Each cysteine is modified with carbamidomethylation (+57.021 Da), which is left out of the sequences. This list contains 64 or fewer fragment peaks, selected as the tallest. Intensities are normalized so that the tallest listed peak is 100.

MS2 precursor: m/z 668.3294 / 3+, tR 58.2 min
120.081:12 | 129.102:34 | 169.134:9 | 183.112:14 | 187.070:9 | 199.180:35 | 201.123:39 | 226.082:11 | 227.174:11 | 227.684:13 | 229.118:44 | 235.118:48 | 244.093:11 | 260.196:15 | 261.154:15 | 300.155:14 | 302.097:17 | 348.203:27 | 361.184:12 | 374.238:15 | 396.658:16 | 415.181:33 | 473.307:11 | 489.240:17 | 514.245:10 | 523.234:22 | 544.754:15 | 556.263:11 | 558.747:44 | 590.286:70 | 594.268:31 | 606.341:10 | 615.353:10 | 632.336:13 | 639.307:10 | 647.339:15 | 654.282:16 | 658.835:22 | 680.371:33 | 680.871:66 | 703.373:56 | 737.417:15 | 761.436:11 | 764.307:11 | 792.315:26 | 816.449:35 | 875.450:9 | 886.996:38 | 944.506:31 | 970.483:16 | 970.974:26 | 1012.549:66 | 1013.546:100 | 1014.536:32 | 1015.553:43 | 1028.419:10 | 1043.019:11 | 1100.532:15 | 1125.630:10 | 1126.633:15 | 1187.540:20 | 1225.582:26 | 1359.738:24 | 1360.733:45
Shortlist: {"CPYSHFPVGAALLTQEGR": 0.99}
Mods: only the fixed ones
Molecular formula: C89H135N25O26S
Calculated monoisotopic mass: 2001.9731 Da
Error: -3.3 ppm
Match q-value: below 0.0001
Protein: Cytidine deaminase (CDA, P32320)
Location: 31-48
Organism: Homo sapiens
Measured neutral mass: 2001.966 Da
Annotated peaks:
120.081	Imm-F
361.184	y3
396.658	b6^2
489.240	y4
523.234	b9^2
558.747	b10^2
590.286	y5
594.268	b11^2
606.341	y12^2
703.373	y6
792.315	b6
816.449	y7
1015.553	y10
1187.540	b11

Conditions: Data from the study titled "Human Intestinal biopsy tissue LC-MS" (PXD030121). In terms of species, the sample is from Homo sapiens. Experimental condition: material: colon biopsy tissue; clinical group: severe ulcerative colitis; treatment: none (no infliximab history). enzyme=trypsin. Tandem mass spectra were obtained on Orbitrap Exploris 480 by means of HCD fragmentation.